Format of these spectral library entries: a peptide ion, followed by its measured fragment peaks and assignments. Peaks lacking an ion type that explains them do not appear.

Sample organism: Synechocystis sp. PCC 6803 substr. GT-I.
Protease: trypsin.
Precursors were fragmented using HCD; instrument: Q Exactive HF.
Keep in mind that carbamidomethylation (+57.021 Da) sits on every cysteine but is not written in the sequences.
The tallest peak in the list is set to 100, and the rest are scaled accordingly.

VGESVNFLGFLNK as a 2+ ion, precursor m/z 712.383
102.055 28 immonium E
120.081 9 immonium F
129.102 33 a2
130.086 6 y1-NH3
147.113 17 y1
157.097 54 b2
159.076 5 internal GE-CO
159.113 10 internal SV-CO
187.071 22 internal GE
187.108 8 internal SV
199.072 9 internal ES-H2O
214.119 5 internal VN
217.082 10 internal ES
243.146 6 y2-H2O
244.129 10 y2-NH3
256.093 16 internal GES-H2O
258.145 7 a3
261.156 47 y2
262.119 6 internal NF
274.103 27 internal GES
286.140 29 b3
301.151 5 internal SVN
318.181 10 internal FLG
345.177 5 a4
355.161 37 b4-H2O
361.187 4 internal VNF
373.172 21 b4
374.240 32 y3
375.203 7 internal NFL
432.225 8 internal NFLG
448.218 5 internal SVNF
454.229 9 b5-H2O
521.308 18 y4
561.305 5 y5-NH3
569.257 5 b6-NH3
578.330 77 y5
691.414 52 y6
838.482 45 y7
935.501 9 y8-NH3
952.526 100 y8
1051.594 29 y9
1121.602 4 y10-NH3
1138.625 43 y10
1267.670 8 y11
1307.667 5 y12-NH3
1324.691 27 y12
Chance of being right: 99%